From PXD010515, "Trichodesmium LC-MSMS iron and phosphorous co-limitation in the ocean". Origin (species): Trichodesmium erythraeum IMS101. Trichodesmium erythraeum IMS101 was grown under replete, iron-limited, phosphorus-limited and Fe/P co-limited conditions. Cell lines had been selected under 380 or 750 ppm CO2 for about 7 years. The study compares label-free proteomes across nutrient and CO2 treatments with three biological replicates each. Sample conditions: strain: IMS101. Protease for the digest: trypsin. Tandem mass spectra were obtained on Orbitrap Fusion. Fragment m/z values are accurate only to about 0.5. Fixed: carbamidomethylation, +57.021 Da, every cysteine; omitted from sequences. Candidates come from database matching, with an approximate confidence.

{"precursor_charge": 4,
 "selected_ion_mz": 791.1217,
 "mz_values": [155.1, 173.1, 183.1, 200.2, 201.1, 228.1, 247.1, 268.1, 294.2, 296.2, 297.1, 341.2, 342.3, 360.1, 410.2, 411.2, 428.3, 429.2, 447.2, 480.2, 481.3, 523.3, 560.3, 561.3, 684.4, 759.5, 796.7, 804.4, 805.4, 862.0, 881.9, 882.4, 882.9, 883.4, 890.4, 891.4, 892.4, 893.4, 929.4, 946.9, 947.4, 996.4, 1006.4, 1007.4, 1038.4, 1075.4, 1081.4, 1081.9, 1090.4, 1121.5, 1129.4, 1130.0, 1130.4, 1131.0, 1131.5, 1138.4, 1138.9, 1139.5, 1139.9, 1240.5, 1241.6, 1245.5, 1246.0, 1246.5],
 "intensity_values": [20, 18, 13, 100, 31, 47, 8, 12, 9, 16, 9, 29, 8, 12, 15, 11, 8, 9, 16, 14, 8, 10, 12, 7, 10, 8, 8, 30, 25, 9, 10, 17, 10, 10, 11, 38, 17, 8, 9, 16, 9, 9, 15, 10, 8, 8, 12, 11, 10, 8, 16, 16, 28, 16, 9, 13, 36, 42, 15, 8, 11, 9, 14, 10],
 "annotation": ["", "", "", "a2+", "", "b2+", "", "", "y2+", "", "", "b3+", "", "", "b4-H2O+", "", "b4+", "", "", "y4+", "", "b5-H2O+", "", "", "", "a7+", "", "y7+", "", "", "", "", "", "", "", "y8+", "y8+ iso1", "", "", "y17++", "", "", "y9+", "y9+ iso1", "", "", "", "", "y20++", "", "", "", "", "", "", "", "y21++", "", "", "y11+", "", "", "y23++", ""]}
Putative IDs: {"NILSLMDVPSTVLADNAESFDSPNLGEFK plus a calcium ion in place of two protons (+37.947 Da), site not determined": 0.90}
Source protein: Nitrogenase molybdenum-iron protein beta chain (nifK, O84930) | Location: 238-266 | Organism: Trichodesmium erythraeum | Measured neutral mass: 3160.458 Da